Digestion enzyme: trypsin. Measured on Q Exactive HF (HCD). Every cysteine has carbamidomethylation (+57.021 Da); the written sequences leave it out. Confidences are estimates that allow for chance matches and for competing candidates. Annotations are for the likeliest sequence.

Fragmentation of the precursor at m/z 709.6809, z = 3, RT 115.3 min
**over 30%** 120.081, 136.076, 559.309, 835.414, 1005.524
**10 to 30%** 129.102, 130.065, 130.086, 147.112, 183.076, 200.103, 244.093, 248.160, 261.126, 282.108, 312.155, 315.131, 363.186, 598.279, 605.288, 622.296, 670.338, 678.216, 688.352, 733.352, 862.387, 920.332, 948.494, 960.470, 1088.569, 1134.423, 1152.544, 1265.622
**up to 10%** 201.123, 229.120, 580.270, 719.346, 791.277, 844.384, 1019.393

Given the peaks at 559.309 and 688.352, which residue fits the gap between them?
That is a gap of 129.043, so it matches glutamate (E) (residue mass 129.043).

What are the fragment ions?
immonium F = 120.081; y1-H2O = 129.102; y1-NH3 = 130.086; immonium Y = 136.076; y1 = 147.112; b2-NH3 = 183.076; b2 = 200.103; int VT = 201.123; int QD = 244.093; y2 = 248.160; int LM(+15.99) = 261.126; int PVD = 312.155; b3 = 315.131; y3 = 363.186; y5 = 559.309; b6-H2O = 580.270; b6 = 598.279; y6-H2O = 670.338; y6 = 688.352; y7 = 835.414; b8-H2O = 844.384; b8 = 862.387; y8 = 948.494; y9 = 1005.524; y10 = 1152.544; y11 = 1265.622

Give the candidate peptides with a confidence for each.
AQDPSVTYLM(+15.99)GLFEPVDTK
Confidence: very high

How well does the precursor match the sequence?
Compared with the calculated m/z (709.6820), the error amounts to -1.6 ppm.

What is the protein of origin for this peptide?
Intestinal-type alkaline phosphatase (Iap, P24822, Mus musculus), residues 276 to 294 (shared; other genes: 1).